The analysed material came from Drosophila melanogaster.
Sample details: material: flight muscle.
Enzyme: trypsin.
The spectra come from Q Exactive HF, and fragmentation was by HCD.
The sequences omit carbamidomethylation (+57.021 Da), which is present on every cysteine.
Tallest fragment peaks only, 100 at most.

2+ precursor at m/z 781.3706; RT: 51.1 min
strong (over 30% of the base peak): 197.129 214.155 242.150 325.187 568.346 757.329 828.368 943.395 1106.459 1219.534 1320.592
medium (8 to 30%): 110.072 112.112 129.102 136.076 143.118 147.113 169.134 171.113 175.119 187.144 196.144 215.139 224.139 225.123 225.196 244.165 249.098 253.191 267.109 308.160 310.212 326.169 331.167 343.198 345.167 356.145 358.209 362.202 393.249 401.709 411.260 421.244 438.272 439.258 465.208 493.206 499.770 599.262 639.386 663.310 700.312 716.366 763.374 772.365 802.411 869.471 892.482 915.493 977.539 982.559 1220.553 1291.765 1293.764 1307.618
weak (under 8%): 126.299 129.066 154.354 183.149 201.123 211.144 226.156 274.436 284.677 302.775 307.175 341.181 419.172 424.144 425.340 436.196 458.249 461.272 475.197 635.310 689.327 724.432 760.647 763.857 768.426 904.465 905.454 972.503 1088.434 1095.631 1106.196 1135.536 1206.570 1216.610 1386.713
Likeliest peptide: QLTIYDAGTYTCR (99%)
Modified residues: only the fixed ones | Calculated mass: 1560.7242 Da | Precursor mass error: +1.5 ppm | Explained intensity: 52% | Bond coverage: 10 of 12 | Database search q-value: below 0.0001 | Protein: Titin (sls, Q9I7U4) | Organism: Drosophila melanogaster | Precursor neutral mass: 1560.727 Da | Stretches of unproven order: Q1-L2, T11-C12
Identified fragments:
129.066 int(AG)
136.076 immonium Y
175.119 y(1)
187.144 int(LT-CO)
197.129 int(LT-H2O)
214.155 a(2)
215.139 int(LT)
224.139 b(2)-H2O
225.123 b(2)-NH3
242.150 b(2)
325.187 b(3)-H2O
326.169 b(3)-NH3
343.198 b(3)
419.172 y(3)-NH3
436.196 y(3)
438.272 b(4)-H2O
439.258 b(4)-NH3
599.262 y(4)
700.312 y(5)
716.366 b(6)-H2O
757.329 y(6)
772.365 parent-H2O 2+
828.368 y(7)
943.395 y(8)
1106.459 y(9)
1219.534 y(10)
1320.592 y(11)